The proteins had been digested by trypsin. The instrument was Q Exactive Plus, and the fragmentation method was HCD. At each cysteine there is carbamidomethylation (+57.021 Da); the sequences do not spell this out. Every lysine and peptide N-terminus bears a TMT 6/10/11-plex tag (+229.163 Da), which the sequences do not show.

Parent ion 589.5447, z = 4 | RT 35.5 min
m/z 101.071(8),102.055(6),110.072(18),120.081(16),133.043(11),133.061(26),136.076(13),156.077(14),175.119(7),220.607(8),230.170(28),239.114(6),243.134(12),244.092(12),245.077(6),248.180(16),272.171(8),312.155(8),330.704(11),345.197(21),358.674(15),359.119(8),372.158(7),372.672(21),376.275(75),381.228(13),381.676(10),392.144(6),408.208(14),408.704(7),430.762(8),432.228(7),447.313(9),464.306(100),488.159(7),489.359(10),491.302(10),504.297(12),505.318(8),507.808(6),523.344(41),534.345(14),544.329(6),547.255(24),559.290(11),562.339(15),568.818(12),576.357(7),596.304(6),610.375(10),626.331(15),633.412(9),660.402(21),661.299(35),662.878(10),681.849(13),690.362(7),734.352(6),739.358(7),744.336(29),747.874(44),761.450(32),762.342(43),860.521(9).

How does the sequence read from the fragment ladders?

Precursor at m/z 589.5447 and 4+, hence neutral mass 2354.150 Da.

Stepping through the y ions from the C-terminus, beginning from water plus a proton (19.018):
y1 376.275: +357.257 = K(+229.16)
y2 523.344: +147.069 = F
y3 660.402: +137.058 = H
y4 761.450: +101.048 = T
y5 860.521: +99.071 = V
How far from the last y ion to MH+? 1494.64 = residues not identified by this step

The b series goes from the N-terminus, and its starting value is a proton (1.007):
b1 345.197: +344.190 = a gap consistent with D, after taking off the terminal +229.16
b2 432.228: +87.031 = S
b3 547.255: +115.027 = D
b4 661.299: +114.044 = N
b5 762.342: +101.043 = T

Given the precursor mass, the b ion at 762.342 and the y ion at 860.521 break bonds that are 733.30 apart: residues not identified by this step

Combined: <gap 344.190>SDNT<gap 733.30>VTHFK. These steps give only the mass of each gap.

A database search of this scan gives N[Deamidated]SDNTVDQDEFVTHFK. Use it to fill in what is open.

[TMT6plex]-N[Deamidated] weighs 344.190, for the gap of 344.190.
VDQDEF weighs 733.292, for the gap of 733.30.
Total: 2354.143 Da calculated, 2354.150 Da from the precursor.

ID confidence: 99%
Identified fragments:
ion	m/z
immonium Q	101.07
immonium E	102.06
immonium H	110.07
immonium F	120.08
whole tag	230.17
internal-TH	239.11
internal-DQ	244.09
internal-DE	245.08
y3(2+)	330.70
b1	345.20
internal-DQD	359.12
y1	376.28
y4(2+)	381.23
internal-DEF	392.14
y5(2+)	430.76
b2	432.23
internal-DQDE	488.16
y6(2+)	504.30
y2	523.34
b3	547.26
y7(2+)	568.82
y8(2+)	626.33
y3	660.40
b4	661.30
y9-17(2+)	681.85
y9(2+)	690.36
a5	734.35
y10-17(2+)	739.36
b5-18	744.34
y10(2+)	747.87
y4	761.45
b5	762.34
y5	860.52